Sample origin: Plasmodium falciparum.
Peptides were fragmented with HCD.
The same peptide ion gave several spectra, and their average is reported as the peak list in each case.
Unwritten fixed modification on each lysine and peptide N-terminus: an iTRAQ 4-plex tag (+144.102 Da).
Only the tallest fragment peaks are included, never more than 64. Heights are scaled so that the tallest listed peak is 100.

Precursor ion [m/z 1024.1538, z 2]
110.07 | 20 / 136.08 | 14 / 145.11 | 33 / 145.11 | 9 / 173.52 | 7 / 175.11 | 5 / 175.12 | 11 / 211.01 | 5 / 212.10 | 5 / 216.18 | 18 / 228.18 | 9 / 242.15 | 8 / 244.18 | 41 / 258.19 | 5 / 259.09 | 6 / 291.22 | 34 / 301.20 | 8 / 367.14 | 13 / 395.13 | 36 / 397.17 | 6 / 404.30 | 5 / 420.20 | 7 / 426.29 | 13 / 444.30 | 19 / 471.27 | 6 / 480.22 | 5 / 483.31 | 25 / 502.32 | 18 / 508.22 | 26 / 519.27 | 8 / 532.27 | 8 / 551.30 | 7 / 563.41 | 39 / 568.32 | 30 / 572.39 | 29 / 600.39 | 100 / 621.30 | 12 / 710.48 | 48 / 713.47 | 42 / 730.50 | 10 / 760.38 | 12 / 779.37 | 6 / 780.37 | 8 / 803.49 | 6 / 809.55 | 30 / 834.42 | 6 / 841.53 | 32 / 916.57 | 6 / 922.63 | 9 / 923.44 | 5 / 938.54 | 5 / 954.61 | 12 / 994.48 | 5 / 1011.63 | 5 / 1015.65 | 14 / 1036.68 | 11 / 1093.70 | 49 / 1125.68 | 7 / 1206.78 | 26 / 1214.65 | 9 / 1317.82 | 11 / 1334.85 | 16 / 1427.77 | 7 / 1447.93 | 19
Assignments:
y1: 291.22
y2: 563.41
y3: 710.48
y4: 809.55
y5: 922.63
y6: 1036.68
y7: 1093.70
y8: 1206.78
y9: 1334.85
y10: 1447.93
b1: 244.18
b3: 444.30
b5: 600.39
b6: 713.47
b7: 841.53
b8: 954.61
b9: 1011.63
b10: 1125.68
y9-NH3: 1317.82
b3-H2O: 426.29
b4-H2O: 483.31
a1: 216.18
a5: 572.39
precursor-NH3²⁺: 1015.65
int LQ: 242.15
whole tag: 145.11
Matches:
#1 VISGVLQLGNIVFKK - 0.99
Modifications: only the fixed ones
Formula: C88[13C]9H167N22[15N]3O22
Matched intensity: 65%
Backbone bonds with an ion: 12 of 14
Order not shown by the fragments: I2-S3, G4-V5